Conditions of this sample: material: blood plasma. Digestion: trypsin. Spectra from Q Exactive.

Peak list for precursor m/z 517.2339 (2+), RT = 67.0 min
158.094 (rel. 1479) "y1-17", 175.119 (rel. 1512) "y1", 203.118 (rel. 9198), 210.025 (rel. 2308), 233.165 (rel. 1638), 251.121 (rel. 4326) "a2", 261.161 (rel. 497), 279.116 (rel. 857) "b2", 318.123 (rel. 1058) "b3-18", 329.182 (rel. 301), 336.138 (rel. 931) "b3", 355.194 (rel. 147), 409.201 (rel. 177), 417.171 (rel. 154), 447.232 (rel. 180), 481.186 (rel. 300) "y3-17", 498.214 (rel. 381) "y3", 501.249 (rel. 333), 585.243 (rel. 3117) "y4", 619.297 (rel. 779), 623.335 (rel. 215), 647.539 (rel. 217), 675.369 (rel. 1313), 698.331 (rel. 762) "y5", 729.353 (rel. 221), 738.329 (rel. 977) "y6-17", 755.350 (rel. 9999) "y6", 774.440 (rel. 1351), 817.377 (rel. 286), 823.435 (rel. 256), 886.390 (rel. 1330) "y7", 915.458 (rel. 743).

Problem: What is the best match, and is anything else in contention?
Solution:
#1 FMGLSYC(+57.02)R - 0.99

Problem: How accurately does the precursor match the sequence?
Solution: From the calculated m/z, 517.2333, an error of +1.1 ppm follows.

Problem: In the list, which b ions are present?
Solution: b2 and b3.

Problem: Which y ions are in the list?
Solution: y1, y3, y4, y5, y6 and y7.

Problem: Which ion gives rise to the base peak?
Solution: The peak at m/z 755.350 belongs to y6, i.e. the last 6 residues (GLSYCR), charge 1+.